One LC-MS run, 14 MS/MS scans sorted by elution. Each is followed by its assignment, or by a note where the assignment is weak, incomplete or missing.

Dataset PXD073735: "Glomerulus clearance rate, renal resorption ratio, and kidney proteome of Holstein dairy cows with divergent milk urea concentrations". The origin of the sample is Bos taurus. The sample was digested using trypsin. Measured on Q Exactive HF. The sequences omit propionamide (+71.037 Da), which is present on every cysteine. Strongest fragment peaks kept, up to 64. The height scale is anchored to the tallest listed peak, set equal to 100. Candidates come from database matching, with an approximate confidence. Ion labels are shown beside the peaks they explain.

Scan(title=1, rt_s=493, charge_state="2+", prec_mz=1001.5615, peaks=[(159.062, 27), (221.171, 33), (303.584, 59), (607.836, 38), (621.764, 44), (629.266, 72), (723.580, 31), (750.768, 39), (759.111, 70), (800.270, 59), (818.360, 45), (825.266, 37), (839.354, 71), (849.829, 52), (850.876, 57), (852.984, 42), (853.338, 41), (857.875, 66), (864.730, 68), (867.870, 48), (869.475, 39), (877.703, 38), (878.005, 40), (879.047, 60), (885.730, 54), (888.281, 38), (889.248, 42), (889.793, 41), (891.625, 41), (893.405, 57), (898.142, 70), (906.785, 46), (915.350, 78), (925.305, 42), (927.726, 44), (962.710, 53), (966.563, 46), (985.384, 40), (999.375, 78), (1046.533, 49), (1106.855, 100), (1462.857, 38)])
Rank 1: not identified
Neutral mass: 2001.108 Da

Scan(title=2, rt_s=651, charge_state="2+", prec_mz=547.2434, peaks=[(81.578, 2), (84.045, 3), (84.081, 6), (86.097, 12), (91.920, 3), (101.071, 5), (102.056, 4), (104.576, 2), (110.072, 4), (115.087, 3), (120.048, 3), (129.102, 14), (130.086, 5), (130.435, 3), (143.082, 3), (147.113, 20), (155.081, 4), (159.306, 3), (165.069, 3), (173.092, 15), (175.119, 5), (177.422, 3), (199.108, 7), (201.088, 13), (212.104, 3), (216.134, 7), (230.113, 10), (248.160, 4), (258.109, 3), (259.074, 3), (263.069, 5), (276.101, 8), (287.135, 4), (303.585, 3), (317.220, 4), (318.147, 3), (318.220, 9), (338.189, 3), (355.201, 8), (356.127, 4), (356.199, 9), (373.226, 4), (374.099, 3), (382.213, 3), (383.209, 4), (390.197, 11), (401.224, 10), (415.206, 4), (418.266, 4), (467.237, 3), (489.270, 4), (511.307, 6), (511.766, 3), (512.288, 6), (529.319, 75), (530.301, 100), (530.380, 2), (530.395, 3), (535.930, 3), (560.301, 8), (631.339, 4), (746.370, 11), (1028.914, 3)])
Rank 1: unknown
Neutral mass: 1092.472 Da

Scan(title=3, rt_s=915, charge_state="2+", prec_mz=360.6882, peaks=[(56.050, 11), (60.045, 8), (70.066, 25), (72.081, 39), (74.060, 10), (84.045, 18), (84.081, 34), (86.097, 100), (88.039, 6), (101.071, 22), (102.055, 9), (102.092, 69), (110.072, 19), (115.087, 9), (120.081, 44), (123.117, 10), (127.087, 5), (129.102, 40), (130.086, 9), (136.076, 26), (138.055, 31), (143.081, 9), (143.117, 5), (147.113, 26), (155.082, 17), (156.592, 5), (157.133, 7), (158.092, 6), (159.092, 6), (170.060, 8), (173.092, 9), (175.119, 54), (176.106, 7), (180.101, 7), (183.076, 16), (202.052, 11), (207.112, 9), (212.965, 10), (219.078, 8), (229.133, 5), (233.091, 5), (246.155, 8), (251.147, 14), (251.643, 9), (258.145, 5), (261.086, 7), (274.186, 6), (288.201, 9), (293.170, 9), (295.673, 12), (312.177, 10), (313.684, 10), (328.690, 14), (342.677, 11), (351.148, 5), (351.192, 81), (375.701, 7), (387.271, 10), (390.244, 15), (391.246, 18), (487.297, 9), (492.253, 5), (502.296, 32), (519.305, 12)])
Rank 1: unidentified
Neutral mass: 719.362 Da

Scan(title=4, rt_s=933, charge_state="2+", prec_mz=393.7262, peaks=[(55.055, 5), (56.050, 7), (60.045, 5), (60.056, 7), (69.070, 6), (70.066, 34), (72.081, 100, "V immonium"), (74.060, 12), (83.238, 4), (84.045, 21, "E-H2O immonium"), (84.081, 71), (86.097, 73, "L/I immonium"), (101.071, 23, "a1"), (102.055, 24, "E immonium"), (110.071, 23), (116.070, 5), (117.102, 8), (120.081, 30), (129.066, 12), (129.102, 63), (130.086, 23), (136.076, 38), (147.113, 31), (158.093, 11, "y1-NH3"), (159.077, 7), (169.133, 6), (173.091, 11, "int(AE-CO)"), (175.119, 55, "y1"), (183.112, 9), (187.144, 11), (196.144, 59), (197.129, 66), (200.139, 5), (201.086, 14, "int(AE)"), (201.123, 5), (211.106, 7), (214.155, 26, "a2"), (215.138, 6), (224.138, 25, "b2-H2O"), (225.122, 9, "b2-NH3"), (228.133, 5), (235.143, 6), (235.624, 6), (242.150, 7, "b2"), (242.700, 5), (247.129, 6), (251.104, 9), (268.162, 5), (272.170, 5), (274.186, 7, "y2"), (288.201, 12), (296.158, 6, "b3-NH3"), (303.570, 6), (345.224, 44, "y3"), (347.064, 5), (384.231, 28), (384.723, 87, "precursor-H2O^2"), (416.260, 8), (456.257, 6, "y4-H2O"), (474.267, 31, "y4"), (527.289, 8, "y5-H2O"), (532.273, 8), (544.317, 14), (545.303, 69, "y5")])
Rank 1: QIAEAVR
How sure: fairly confident
Mods: none
Share of listed intensity explained: 49%
Bond coverage: 5 of 6
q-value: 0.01
Neutral mass: 785.438 Da

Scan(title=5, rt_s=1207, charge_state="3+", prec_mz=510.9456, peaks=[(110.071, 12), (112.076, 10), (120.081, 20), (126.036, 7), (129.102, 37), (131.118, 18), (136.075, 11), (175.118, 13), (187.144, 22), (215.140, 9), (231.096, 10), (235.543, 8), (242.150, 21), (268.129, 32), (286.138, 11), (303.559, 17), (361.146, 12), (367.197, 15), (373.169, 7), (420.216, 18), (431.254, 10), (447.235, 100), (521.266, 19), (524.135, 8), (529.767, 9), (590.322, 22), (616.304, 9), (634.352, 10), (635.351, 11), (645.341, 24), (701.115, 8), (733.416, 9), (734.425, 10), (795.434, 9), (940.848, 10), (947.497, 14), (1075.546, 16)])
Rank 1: no reliable match
Neutral mass: 1529.815 Da

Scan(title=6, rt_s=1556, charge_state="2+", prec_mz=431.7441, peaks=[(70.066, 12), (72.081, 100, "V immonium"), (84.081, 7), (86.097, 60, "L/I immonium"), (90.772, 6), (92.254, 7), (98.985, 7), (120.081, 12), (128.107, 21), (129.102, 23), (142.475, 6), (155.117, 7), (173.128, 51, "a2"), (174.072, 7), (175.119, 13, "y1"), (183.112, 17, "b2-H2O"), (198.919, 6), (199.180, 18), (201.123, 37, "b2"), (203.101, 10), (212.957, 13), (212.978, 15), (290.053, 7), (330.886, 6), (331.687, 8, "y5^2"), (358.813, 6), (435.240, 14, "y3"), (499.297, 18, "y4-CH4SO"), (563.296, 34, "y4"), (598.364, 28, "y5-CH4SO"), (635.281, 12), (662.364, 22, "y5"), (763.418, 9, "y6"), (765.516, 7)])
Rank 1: VTVQLM(+15.99)R
How sure: fairly confident
Mods: oxidation on M6
Share of listed intensity explained: 66%
Bond coverage: 5 of 6
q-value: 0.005
Neutral mass: 861.474 Da

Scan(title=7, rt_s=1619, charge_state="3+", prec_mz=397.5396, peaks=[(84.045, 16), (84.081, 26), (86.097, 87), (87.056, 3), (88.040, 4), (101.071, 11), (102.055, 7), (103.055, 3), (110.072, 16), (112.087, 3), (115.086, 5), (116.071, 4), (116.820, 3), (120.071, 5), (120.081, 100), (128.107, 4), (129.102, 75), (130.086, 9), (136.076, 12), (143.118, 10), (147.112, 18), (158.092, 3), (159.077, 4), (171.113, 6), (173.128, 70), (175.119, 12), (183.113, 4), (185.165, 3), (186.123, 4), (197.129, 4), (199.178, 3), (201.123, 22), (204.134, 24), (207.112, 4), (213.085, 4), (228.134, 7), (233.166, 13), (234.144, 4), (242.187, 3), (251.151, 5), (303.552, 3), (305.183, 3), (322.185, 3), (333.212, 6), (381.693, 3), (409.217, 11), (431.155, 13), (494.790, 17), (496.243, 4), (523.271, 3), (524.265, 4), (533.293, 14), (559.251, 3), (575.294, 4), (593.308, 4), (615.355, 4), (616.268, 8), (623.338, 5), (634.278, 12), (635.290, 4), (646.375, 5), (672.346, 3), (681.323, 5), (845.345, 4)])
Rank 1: no reliable match
Neutral mass: 1189.597 Da

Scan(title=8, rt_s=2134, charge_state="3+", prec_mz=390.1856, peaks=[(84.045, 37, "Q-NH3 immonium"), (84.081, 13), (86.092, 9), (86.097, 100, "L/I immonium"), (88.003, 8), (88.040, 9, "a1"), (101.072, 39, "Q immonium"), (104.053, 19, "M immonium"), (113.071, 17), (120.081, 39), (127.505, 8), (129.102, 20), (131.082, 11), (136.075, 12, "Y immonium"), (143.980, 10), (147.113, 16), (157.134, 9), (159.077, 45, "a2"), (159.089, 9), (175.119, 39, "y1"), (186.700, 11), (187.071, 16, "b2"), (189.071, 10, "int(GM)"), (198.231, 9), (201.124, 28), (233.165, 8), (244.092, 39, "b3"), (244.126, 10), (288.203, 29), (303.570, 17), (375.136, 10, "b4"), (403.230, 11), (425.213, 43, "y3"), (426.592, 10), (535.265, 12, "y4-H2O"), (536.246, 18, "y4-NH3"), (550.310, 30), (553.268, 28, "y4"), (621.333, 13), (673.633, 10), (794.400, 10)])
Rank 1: DAGMQLQSYR
How sure: confident
Mods: none
Share of listed intensity explained: 57%
Bond coverage: 6 of 9
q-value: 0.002
Neutral mass: 1167.535 Da

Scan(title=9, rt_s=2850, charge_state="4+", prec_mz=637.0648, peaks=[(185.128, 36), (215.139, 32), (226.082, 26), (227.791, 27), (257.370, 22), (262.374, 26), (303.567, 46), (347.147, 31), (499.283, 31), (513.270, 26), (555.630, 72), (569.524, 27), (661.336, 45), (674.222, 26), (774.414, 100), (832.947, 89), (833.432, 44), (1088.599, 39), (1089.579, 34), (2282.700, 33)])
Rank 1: no reliable match
Neutral mass: 2544.230 Da

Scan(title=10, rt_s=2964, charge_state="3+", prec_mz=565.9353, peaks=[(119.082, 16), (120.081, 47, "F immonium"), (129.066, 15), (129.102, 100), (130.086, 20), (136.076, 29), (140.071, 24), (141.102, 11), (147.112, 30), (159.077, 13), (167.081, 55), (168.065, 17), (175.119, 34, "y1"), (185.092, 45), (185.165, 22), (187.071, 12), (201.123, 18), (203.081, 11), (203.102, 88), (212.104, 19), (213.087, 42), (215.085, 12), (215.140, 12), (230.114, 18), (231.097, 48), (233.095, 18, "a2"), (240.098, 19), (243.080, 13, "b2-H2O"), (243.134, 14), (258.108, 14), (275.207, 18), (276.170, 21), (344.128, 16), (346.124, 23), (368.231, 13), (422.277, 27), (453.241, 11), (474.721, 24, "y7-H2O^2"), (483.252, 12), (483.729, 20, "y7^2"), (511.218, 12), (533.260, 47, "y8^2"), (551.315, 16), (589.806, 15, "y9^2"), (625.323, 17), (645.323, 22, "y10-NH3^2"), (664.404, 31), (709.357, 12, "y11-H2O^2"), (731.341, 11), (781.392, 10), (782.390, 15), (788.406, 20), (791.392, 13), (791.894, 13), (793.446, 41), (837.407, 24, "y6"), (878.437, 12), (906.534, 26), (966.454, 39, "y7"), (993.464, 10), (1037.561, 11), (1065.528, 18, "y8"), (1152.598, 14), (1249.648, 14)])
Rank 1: EMEQIVEEEEKFR
How sure: fairly confident
Mods: none
Share of listed intensity explained: 23%
Bond coverage: 5 of 12
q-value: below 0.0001
Neutral mass: 1694.784 Da

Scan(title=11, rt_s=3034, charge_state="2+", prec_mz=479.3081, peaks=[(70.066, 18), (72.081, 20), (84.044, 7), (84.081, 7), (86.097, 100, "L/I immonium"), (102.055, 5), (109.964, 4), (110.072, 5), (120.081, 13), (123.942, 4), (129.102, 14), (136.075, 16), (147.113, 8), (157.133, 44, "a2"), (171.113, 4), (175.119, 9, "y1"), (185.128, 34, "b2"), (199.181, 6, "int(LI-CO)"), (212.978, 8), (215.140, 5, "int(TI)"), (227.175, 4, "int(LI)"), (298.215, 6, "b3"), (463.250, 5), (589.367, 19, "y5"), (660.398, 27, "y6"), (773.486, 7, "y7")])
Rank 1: ALIASTILR
How sure: leaning
Neutral mass: 956.602 Da

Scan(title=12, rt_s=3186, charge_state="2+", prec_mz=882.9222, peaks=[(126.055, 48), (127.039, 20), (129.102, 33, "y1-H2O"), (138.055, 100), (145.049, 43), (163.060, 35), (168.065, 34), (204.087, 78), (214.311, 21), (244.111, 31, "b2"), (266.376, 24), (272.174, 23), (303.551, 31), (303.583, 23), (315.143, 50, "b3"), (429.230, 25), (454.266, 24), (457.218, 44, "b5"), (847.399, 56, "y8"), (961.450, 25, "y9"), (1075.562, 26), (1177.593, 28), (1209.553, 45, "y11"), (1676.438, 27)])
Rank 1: GWAAAVTFNPQAGAEM(+15.99)K
How sure: fairly confident
Mods: oxidation on M16
Share of listed intensity explained: 32%
Bond coverage: 6 of 16
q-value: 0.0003
Neutral mass: 1763.830 Da

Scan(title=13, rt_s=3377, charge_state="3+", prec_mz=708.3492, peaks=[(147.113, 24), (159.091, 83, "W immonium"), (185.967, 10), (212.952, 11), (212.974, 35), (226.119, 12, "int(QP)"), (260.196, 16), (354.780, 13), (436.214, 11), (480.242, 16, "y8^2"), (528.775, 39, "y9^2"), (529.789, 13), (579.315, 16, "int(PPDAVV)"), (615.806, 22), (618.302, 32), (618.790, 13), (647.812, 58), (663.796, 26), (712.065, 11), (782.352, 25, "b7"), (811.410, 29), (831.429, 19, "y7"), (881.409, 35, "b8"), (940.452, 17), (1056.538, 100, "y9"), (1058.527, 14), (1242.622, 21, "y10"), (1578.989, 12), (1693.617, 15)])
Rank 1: CQPPDAVVWPQNVEQVSR
How sure: fairly confident
Mods: only the fixed ones
Share of listed intensity explained: 49%
Bond coverage: 5 of 17
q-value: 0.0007
Neutral mass: 2122.026 Da

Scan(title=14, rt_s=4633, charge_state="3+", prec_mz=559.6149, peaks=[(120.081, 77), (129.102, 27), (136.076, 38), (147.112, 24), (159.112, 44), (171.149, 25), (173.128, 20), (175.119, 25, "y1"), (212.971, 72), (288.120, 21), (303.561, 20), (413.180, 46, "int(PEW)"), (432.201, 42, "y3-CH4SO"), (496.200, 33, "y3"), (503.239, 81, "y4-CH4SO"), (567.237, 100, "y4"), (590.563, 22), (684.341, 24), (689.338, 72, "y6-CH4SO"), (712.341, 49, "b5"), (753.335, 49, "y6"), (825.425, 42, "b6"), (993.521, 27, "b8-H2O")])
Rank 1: LPEWWLVSVACM(+15.99)R
How sure: confident
Mods: oxidation on M12
Share of listed intensity explained: 58%
Bond coverage: 6 of 12
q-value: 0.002
Neutral mass: 1675.823 Da